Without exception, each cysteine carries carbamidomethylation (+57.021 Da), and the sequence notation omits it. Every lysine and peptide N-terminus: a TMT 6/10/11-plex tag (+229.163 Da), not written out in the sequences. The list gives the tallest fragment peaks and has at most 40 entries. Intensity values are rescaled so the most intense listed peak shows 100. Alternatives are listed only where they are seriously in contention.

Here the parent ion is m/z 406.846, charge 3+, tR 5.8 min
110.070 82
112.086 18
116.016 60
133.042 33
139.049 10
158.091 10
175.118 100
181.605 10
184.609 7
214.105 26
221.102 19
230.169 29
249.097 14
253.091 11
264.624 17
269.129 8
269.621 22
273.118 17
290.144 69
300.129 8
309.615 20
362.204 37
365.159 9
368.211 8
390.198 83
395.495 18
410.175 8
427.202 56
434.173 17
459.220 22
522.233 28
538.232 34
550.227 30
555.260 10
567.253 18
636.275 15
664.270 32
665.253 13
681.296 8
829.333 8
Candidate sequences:
1. CCNQHDR, 0.99
Modifications: only the fixed ones
Intensity explained: 73%
Order taken from the database: none
Assignments:
y1 +R 175.118
y2 +D 290.144
y3 +H 427.202
y3²⁺ 214.105
y4 +Q 555.260
y6 +CN 829.333
b1 +C 390.198
b2 +C 550.227
b3 +N 664.270
y1-NH3 158.091
y2-NH3 273.118
y3-NH3 410.175
y4-NH3 538.232
y4-H2O²⁺ 269.129
y4-NH3²⁺ 269.621
a1 362.204
a2 522.233
a3 636.275
internal HD 253.091
immonium H 110.070
immonium R-NH3 112.086
immonium C(cam) 133.042
intact tag 230.169

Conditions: Proteins were digested with trypsin. Peptide fragmentation: HCD.